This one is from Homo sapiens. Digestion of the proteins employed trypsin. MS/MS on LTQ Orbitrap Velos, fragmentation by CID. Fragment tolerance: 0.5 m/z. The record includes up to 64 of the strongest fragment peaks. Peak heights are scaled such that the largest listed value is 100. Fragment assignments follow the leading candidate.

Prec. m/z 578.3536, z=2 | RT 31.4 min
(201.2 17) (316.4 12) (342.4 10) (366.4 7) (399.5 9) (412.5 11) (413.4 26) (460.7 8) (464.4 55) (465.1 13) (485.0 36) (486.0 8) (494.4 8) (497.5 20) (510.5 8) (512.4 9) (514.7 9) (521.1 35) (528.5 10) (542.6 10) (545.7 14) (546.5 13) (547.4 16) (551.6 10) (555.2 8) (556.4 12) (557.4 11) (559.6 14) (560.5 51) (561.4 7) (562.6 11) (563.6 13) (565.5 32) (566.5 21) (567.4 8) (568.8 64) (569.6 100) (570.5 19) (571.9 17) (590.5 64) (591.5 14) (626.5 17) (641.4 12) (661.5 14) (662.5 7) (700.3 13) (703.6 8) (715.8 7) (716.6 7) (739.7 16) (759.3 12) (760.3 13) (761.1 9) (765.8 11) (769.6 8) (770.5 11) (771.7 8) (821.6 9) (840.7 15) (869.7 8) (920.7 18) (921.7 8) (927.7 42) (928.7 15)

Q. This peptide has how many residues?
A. Residues: 10.

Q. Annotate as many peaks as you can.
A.
prec-H2O²⁺ 569.6
y8²⁺ 464.4
y8 927.7
y9²⁺ 521.1
y4 497.5
y5 626.5
a2 201.2
y6 739.7
y7 840.7
y8 iso1 928.7
b6-H2O 641.4
b3 316.4
b5-H2O 512.4
b8 869.7

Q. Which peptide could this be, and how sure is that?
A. DISTLEPLK(+6.02)K(+6.02)
P(correct): 95%

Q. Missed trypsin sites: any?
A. None.

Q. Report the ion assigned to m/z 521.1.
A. The ion at m/z 521.1 is y9²⁺, corresponding to the last 9 residues (ISTLEPLKK), charge 2+.